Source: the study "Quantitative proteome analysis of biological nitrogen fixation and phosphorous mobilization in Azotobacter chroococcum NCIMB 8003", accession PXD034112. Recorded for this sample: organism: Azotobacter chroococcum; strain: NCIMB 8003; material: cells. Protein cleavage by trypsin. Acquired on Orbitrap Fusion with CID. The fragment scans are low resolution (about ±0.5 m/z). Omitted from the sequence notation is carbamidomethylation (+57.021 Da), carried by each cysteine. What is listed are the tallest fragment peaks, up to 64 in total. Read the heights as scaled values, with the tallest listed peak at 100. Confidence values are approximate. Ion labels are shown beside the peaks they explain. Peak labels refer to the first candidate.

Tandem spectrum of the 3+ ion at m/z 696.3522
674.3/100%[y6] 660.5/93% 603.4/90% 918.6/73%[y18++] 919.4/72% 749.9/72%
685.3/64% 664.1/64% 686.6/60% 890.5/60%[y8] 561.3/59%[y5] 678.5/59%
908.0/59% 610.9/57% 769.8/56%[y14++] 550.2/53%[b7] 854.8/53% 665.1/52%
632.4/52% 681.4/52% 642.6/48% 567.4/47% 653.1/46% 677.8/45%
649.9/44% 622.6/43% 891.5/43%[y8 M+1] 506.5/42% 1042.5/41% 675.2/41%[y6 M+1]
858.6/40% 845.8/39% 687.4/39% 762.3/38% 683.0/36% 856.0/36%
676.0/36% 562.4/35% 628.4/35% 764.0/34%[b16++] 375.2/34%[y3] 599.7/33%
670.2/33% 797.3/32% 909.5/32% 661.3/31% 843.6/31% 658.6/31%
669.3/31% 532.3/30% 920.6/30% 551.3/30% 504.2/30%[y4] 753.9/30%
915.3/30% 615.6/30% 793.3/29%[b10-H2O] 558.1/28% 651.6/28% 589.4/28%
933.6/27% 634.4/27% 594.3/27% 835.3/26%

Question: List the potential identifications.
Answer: GGHGAGIGGFKEESEIGESLR (99%)

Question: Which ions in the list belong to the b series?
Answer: b7 and b16.